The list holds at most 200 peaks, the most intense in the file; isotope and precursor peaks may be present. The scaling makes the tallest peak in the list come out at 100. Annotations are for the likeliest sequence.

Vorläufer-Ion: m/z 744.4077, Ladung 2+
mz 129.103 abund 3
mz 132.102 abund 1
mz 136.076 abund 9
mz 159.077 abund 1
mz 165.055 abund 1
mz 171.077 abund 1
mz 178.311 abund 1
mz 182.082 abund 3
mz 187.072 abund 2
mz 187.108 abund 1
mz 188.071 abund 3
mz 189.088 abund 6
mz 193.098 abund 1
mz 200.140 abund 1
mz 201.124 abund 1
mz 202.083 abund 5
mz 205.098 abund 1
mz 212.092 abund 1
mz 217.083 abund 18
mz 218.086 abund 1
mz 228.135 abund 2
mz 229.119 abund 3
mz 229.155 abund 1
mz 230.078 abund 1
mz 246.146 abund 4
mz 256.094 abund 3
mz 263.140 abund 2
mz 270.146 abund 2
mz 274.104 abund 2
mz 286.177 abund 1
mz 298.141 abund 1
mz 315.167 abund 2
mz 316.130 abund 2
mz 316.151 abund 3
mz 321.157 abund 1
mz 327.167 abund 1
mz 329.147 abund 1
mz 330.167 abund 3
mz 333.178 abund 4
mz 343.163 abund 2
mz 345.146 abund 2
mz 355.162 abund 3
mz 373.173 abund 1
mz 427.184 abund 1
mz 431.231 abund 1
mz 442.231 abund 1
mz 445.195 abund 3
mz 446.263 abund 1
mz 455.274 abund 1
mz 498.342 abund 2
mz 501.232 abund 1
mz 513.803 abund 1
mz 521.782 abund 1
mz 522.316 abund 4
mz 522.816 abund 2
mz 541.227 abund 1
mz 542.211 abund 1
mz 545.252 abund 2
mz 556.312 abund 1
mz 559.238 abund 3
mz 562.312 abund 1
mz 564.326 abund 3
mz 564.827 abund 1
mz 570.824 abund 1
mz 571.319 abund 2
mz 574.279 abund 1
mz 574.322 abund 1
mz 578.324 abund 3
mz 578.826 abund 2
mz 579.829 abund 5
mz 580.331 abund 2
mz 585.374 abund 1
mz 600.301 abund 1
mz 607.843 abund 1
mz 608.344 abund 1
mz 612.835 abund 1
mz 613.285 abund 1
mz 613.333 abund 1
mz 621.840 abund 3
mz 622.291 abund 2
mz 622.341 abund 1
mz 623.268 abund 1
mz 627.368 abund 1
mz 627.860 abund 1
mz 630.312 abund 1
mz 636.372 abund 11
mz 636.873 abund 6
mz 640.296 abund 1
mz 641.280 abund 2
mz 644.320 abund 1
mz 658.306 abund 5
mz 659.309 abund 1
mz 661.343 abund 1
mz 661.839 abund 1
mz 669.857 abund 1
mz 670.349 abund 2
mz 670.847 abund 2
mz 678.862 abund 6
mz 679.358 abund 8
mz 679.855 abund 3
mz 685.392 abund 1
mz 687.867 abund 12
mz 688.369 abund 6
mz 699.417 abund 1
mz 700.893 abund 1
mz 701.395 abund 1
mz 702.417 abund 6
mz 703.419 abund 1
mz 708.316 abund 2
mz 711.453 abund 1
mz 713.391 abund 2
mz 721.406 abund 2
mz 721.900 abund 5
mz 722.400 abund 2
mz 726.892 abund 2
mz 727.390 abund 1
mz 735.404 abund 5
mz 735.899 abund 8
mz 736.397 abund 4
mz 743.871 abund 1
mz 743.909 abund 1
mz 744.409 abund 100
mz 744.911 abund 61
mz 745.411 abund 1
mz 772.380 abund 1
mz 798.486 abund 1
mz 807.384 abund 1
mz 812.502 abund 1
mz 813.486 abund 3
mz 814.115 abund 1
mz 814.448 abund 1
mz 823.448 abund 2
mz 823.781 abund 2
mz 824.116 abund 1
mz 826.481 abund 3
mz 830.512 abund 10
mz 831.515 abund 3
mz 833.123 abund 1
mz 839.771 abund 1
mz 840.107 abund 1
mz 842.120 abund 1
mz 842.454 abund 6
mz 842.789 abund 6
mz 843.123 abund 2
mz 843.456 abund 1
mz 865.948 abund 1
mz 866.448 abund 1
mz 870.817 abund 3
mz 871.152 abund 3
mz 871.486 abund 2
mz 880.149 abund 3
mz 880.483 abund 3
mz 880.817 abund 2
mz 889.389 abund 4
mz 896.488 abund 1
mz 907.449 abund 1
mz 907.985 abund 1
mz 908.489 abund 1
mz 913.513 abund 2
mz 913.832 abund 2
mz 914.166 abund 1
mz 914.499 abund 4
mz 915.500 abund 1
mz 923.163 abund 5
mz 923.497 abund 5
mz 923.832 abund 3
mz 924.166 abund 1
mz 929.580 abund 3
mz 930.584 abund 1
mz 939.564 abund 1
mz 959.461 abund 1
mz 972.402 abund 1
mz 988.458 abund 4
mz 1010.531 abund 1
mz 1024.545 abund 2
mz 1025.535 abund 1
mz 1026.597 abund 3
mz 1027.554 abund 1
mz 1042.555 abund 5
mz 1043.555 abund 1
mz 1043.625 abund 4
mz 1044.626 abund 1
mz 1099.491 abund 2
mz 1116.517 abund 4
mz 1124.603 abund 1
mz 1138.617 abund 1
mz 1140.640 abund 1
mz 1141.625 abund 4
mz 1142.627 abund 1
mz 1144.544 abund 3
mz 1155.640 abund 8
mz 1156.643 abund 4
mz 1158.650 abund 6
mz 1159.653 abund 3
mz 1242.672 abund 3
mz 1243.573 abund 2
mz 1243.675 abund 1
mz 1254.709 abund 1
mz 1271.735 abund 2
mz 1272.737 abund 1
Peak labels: y_1 (132.10), y_2 (246.15), y_3 (333.18), y_4 (446.26), y_5 (574.32), y_6 (702.42), y_7 (830.51), y_8 (929.58), y_9 (1043.63), y_9(2+) (522.32), y_10 (1158.65), y_10(2+) (579.83), y_11 (1271.74), y_11(2+) (636.37), y_12(2+) (700.89), b_2 (217.08), b_3 (330.17), b_4 (445.20), b_5 (559.24), b_6 (658.31), b_8 (914.50), b_9 (1042.56), b_9(2+) (521.78), b_10 (1155.64), b_10(2+) (578.32), b_11 (1242.67), b_11(2+) (621.84), b_12(2+) (678.86), y_2-18 (228.14), y_2-17 (229.12), y_3-18 (315.17), y_3-17 (316.15), y_5-18 (556.31), y_6-17 (685.39), y_7-18 (812.50), y_7-17 (813.49), y_9-17 (1026.60), y_9-17(2+) (513.80), y_10-18 (1140.64), y_10-17 (1141.63), y_10-18(2+) (570.82), y_10-17(2+) (571.32), y_11-17 (1254.71), y_11-18(2+) (627.37), y_11-17(2+) (627.86), b_4-18 (427.18), b_5-18 (541.23), b_5-17 (542.21), b_6-18 (640.30), b_6-17 (641.28), b_8-18 (896.49), b_9-18 (1024.55), b_9-17 (1025.54), b_10-17 (1138.62), b_11-18(2+) (612.84), b_12-18(2+) (669.86), b_12-17(2+) (670.35), a_2 (189.09), a_6 (630.31), prec-18(2+) (735.40), prec-17(2+) (735.90), prec(2+) (744.41), int IS (201.12), int SN (202.08), int DN (230.08), int DNV (329.15), int IDN (343.16), int IDNV (442.23), int KKQI (498.34), b_2+i (218.09), y_9(2+)+i (522.82), b_10(2+)+i (578.83), y_10(2+)+i (580.33), b_11-18(2+)+i (613.33), b_11(2+)+i (622.34), y_11(2+)+i (636.87), b_6+i (659.31), b_12-17(2+)+i (670.85), b_12(2+)+i (679.36), b_12(2+)+2i (679.86), y_12(2+)+i (701.40), y_6+i (703.42), prec-17(2+)+i (736.40), prec(2+)+i (744.91), prec(2+)+2i (745.41), y_7+i (831.52), b_8+i (915.50), y_8+i (930.58), b_9+i (1043.56), y_9+i (1044.63), y_10-17+i (1142.63), b_10+i (1156.64), y_10+i (1159.65), b_11+i (1243.68), y_11+i (1272.74)
Call: SEIDNVKKQISNL
ID confidence: 99%
Formula: C63H110N18O23
Calculated monoisotopic mass: 1486.7991 Da
Error: +1.2 ppm
Backbone bonds with an ion: 12 of 12
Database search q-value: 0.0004
Taxon: Homo sapiens
Measured neutral mass: 1486.801 Da

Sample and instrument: Material from Homo sapiens was analysed. Experimental condition: method: Orbitrap Fusion Lumos, chymotrypsin digest, EThcD. Enzymatic digestion was performed using chymotrypsin. The fragments were produced by HCD.